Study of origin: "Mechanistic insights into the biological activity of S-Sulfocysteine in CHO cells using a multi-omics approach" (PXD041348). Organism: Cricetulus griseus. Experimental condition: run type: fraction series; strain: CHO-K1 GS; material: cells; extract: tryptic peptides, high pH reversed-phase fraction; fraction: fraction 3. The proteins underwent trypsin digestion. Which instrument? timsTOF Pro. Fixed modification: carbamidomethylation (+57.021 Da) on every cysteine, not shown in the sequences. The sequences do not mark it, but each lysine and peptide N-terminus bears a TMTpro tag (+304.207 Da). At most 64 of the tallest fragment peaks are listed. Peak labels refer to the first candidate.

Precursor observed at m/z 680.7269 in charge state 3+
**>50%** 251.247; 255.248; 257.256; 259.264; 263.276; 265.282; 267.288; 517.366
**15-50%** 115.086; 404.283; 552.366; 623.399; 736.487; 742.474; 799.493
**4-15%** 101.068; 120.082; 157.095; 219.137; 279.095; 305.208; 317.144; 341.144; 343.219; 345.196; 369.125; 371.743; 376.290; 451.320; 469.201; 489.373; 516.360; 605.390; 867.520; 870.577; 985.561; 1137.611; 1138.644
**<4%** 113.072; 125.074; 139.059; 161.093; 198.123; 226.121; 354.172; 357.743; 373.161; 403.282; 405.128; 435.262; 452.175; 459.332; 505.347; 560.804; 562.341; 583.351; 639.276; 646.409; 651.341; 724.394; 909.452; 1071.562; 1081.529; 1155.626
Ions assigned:
451.320: y1 +K
552.366: y2 +T
623.399: y3 +A
736.487: y4 +L
867.520: y5 +M
404.283: b1 +V
517.366: b2 +I
742.474: b4 +PQ
799.493: b5 +G
985.561: b7 +AD
605.390: y3-18
1155.626: b9-18
376.290: a1
489.373: a2
469.201: int PQGAD
Best candidate: VIPQGADSTMLATK
Chance of being right: 0.99
Alternatives: n/a
Calculated mass: 2039.1582 Da | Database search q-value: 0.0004 | Stretches of unproven order: P3-Q4, A6-D7, S8-T9